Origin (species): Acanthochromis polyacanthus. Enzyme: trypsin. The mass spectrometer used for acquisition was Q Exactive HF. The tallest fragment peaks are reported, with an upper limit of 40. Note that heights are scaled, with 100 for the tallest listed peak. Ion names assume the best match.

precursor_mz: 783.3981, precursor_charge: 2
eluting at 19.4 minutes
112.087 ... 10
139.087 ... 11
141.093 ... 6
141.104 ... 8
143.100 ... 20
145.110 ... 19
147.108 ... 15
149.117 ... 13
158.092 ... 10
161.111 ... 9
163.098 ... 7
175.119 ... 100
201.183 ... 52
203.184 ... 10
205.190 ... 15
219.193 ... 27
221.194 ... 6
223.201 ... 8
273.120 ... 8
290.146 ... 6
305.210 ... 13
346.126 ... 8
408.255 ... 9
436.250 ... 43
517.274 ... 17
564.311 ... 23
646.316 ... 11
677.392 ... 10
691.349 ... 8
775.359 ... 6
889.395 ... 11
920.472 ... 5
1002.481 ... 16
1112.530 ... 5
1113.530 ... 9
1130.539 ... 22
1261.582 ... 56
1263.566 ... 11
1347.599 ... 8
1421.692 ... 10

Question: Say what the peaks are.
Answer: 175.119 [y1], 436.250 [b1], 564.311 [b2], 1130.539 [y9], 517.274 [y4], 1002.481 [y8], 305.210 [cleaved tag], 646.316 [y5], 889.395 [y7], 677.392 [b3], 158.092 [y1-17], 112.087 [imm(R-17)], 1113.530 [y9-17], 408.255 [a1], 273.120 [y2-17], 775.359 [y6], 290.146 [y2], 1112.530 [y9-18], 920.472 [b5]

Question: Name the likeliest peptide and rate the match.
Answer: [iTRAQ8plex]-MQLNEENLDR
Confidence: confident

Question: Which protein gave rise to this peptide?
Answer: Tropomyosin alpha-4 chain-like (A0A3Q1G1W7), residues 83 to 92; number of other genes with the same peptide: 1.